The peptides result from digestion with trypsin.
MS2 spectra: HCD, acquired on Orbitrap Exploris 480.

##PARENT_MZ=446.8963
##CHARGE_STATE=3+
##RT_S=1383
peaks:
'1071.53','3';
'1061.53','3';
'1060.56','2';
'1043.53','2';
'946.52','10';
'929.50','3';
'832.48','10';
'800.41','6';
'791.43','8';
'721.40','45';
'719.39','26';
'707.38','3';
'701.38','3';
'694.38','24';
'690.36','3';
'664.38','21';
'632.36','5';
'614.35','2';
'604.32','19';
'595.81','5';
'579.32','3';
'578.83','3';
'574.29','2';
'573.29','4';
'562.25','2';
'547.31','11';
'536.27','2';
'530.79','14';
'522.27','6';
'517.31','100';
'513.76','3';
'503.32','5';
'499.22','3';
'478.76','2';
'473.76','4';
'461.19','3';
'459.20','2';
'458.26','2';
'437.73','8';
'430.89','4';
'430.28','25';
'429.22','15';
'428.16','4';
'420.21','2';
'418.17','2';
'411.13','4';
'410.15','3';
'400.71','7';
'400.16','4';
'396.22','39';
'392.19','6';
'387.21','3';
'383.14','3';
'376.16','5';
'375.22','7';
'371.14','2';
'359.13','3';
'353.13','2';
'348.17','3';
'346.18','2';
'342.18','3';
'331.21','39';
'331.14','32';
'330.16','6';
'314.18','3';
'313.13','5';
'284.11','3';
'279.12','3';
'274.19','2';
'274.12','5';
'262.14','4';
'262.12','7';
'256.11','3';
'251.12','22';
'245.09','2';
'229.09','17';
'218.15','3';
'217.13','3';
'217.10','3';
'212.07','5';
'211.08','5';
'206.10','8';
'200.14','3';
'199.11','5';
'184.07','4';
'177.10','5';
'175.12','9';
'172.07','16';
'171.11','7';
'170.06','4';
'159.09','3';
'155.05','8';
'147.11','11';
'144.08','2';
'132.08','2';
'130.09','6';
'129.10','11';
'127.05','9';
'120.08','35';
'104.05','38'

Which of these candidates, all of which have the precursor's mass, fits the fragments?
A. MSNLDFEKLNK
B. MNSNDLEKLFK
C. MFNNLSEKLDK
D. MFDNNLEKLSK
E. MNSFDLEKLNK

C = MFNNLSEKLDK. Ion types: b and y; matched: 2 for A, 2 for B, 12 for C, 5 for D and 2 for E.

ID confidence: very high
Fragment matches: {"imm. M": 104.05, "imm. F": 120.08, "y1-H2O": 129.10, "y1-NH3": 130.09, "y1": 147.11, "a2": 251.12, "b2": 279.12, "internal NNL": 342.18, "y3": 375.22, "internal FNN": 376.16, "internal LSEK": 458.26, "y8++": 473.76, "y4": 503.32, "y9-NH3++": 522.27, "y9++": 530.79, "y10-NH3++": 595.81, "y10++": 604.32, "y5-H2O": 614.35, "y5": 632.36, "y6-H2O": 701.38, "y6": 719.39, "y7": 832.48, "y8-NH3": 929.50, "y8": 946.52, "y9-NH3": 1043.53, "y9": 1060.56}
Another precursor seems to contribute: TPFTDIAK, charge 2, m/z 446.74; its peaks: b2 199.11, y2 218.15, b3 346.18, y5 547.31, b5 562.25, y6 694.38, y7 791.43